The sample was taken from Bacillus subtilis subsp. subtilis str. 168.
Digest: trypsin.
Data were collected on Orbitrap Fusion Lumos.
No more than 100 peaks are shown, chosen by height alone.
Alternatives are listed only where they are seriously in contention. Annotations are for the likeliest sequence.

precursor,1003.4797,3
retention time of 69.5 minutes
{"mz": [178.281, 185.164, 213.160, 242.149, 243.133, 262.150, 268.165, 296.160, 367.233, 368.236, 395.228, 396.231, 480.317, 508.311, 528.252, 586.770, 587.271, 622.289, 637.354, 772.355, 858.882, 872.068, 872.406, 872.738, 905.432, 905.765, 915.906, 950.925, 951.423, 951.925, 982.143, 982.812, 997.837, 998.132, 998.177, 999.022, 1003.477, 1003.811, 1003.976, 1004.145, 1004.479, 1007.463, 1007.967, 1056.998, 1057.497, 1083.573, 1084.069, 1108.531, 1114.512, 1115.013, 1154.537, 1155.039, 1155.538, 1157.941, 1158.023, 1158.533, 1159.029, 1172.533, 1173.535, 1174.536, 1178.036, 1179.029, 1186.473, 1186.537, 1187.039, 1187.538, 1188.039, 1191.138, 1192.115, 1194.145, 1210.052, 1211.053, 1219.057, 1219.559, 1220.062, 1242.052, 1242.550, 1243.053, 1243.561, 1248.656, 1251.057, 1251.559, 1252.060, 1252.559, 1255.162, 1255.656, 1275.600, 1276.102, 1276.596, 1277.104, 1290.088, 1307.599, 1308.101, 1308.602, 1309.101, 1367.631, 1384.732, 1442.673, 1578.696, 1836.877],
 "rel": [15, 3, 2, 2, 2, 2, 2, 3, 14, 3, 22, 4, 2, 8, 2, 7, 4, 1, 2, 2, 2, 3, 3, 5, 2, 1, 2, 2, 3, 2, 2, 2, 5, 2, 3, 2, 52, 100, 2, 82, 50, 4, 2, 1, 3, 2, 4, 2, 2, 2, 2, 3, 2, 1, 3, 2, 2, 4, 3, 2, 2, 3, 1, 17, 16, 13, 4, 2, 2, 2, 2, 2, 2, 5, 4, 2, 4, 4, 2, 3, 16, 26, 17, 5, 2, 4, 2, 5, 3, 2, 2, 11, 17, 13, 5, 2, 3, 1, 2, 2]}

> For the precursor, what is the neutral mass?
First m/z − 1.00728, then × 3: 3007.417 Da.

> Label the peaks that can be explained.
262.150	y2+
528.252	y4+
1172.533	y10+
586.770	y10++
622.289	y11++
1578.696	y14+
950.925	y17++
1007.463	y18++
1056.998	y19++
1114.512	y20++
1158.023	y21++
1186.537	y22++
1251.057	y23++
1307.599	y24++
296.160	b3+
395.228	b4+
508.311	b5+
637.354	b6+
1836.877	b18+
1108.531	y10-CH4SO+
1367.631	y13-CH4SO+
1154.537	y22-CH4SO++
1219.057	y23-CH4SO++
1242.052	y23-H2O++
1242.550	y23-NH3++
1275.600	y24-CH4SO++
268.165	a3+
367.233	a4+
480.317	a5+
982.143	precursor-CH4SO+++
1003.477	precursor+++
185.164	LV-CO internal
213.160	LV internal
243.133	IE internal
368.236	a4+ isotope
396.231	b4+ isotope
587.271	y10++ isotope
951.423	y17++ isotope
951.925	y17++ 2nd isotope
1003.811	precursor+++ isotope
1004.145	precursor+++ 2nd isotope
1004.479	precursor+++ 3rd isotope
1007.967	y18++ isotope
1057.497	y19++ isotope
1115.013	y20++ isotope
1155.039	y22-CH4SO++ isotope
1155.538	y22-CH4SO++ 2nd isotope
1158.533	y21++ isotope
1159.029	y21++ 2nd isotope
1173.535	y10+ isotope
1174.536	y10+ 2nd isotope
1187.039	y22++ isotope
1187.538	y22++ 2nd isotope
1188.039	y22++ 3rd isotope
1219.559	y23-CH4SO++ isotope
1220.062	y23-CH4SO++ 2nd isotope
1243.053	y23-NH3++ isotope
1243.561	y23-NH3++ 2nd isotope
1251.559	y23++ isotope
1252.060	y23++ 2nd isotope
1252.559	y23++ 3rd isotope
1276.102	y24-CH4SO++ isotope
1276.596	y24-CH4SO++ 2nd isotope
1277.104	y24-CH4SO++ 3rd isotope
1308.101	y24++ isotope
1308.602	y24++ 2nd isotope
1309.101	y24++ 3rd isotope

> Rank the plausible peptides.
(pyro)-QALVIEGSDVLANHFGMAPGM(ox)LTEHESR (prob. 0.98)

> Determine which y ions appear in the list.
y2, y4, y10, y11, y14, y17, y18, y19, y20, y21, y22, y23 and y24.